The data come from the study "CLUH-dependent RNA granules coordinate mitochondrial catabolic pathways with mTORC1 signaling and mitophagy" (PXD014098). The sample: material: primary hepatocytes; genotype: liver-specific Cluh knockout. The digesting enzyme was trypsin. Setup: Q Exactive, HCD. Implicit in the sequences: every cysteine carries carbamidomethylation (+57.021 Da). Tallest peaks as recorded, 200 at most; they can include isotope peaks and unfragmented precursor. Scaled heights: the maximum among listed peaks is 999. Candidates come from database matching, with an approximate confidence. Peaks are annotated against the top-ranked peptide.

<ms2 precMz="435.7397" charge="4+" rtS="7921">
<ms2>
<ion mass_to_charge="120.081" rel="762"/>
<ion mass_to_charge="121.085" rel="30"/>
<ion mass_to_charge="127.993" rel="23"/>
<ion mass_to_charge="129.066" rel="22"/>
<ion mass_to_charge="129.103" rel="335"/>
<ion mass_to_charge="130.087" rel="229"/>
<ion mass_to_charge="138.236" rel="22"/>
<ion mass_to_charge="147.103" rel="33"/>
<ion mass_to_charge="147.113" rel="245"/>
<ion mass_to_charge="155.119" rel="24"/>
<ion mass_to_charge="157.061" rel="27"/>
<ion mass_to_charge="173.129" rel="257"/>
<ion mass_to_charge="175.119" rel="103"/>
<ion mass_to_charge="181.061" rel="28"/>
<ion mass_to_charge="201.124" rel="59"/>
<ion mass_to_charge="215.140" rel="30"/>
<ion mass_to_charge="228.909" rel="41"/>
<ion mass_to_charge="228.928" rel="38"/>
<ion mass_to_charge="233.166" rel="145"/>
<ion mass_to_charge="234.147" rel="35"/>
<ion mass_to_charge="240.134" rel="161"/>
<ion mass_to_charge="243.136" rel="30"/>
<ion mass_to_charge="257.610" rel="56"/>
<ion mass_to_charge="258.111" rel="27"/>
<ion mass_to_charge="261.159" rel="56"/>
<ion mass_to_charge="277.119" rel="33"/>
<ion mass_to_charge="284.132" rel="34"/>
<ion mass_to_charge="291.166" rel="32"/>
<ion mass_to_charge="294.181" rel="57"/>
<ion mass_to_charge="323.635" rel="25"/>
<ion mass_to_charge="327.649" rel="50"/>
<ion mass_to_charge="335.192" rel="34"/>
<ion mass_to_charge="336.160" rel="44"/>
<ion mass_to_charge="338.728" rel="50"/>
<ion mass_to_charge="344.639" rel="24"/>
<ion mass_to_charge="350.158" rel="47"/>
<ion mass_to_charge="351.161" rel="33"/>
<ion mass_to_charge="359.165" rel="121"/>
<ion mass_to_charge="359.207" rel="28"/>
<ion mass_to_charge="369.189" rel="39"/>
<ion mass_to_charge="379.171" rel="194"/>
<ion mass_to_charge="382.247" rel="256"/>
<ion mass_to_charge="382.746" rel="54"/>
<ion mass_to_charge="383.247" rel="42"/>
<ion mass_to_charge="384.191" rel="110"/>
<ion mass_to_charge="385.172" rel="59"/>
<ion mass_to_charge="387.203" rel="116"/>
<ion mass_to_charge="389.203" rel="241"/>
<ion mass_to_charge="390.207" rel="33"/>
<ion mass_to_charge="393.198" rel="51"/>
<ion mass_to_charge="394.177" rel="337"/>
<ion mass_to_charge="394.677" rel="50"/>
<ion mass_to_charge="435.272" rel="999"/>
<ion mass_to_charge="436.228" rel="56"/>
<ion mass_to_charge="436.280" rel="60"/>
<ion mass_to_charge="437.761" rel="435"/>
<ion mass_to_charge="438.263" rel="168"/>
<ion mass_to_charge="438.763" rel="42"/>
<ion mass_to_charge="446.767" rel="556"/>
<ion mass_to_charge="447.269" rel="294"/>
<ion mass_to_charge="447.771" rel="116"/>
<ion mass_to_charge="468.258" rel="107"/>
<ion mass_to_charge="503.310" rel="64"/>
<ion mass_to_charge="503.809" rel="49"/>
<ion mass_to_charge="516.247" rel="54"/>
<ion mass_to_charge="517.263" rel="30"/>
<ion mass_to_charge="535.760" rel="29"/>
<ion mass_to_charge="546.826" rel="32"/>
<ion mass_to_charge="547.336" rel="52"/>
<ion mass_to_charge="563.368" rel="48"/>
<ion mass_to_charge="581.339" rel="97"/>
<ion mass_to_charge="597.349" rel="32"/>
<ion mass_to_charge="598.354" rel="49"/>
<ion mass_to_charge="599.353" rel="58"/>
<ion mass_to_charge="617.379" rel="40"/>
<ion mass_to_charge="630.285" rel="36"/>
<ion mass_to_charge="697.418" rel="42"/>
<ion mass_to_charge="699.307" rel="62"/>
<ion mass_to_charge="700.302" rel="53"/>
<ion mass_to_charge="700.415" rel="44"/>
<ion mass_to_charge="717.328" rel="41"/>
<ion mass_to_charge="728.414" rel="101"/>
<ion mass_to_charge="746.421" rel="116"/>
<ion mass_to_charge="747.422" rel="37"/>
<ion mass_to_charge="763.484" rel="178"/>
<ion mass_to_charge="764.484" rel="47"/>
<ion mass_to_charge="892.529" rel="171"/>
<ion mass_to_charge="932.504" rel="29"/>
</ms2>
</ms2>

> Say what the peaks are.
147.11 -> y1, 294.18 -> y2, 563.37 -> y4, 338.73 -> y5^2, 763.48 -> y6, 382.25 -> y6^2, 892.53 -> y7, 446.77 -> y7^2, 503.31 -> y8^2, 546.83 -> y9^2, 129.10 -> y1-18, 130.09 -> y1-17, 437.76 -> y7-18^2, 240.13 -> b2-18, 387.20 -> b3-18, 516.25 -> b4-18, 630.29 -> b5-18, 717.33 -> b6-18, 359.17 -> b6-18^2, 173.13 -> internal-SI-28, 201.12 -> internal-SI, 215.14 -> internal-IE-28, 233.17 -> internal-LF-28, 243.14 -> internal-IE, 261.16 -> internal-LF, 277.12 -> internal-FE, 120.08 -> imm. F, 121.09 -> imm. F iso1, 382.75 -> y6^2 iso1, 383.25 -> y6^2 iso2, 438.26 -> y7-18^2 iso1, 438.76 -> y7-18^2 iso2, 447.27 -> y7^2 iso1, 447.77 -> y7^2 iso2, 503.81 -> y8^2 iso1, 764.48 -> y6 iso1

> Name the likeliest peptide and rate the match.
EKFENSIESLRLFK - very high, 99%

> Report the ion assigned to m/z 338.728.
The peak at m/z 338.728 is y5^2: the last 5 residues (LRLFK), charge 2+.